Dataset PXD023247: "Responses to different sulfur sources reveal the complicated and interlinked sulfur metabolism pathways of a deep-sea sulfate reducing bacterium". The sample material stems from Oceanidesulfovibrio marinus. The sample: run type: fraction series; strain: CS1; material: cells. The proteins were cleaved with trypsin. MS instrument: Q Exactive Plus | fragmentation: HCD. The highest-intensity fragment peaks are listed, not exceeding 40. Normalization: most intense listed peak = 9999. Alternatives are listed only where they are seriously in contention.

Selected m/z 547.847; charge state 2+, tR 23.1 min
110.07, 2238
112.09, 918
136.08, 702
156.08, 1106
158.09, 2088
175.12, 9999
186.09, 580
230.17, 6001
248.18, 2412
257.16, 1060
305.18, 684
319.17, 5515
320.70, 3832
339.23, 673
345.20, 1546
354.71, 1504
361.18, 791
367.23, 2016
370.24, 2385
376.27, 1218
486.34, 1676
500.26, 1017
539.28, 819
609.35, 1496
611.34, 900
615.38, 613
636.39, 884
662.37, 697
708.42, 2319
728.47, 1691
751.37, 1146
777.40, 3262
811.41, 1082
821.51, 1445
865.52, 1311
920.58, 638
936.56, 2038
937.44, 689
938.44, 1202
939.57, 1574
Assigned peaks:
110.07,Imm-H
112.09,Imm-R-NH3
158.09,y1-NH3
175.12,y1
230.17,tag ion
257.16,y2-NH3
339.23,a1
354.71,b4²⁺
367.23,b1
486.34,y4
609.35,b3
615.38,y5
708.42,b4
728.47,y6
821.51,b5
920.58,b6
Candidate: [TMT6plex]-HIEVIVR (confidence 99%)
Elemental formula: C47[13C]4H88N13[15N]O12 | Calculated monoisotopic mass: 1093.6811 Da | Intensity explained: 49% | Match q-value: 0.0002 | Protein match: DNA-directed RNA polymerase subunit beta' (rpoC, A0A6P1ZI03) | Protein positions: 1240-1246 | Precursor neutral mass: 1093.679 Da | Order not shown by the fragments: none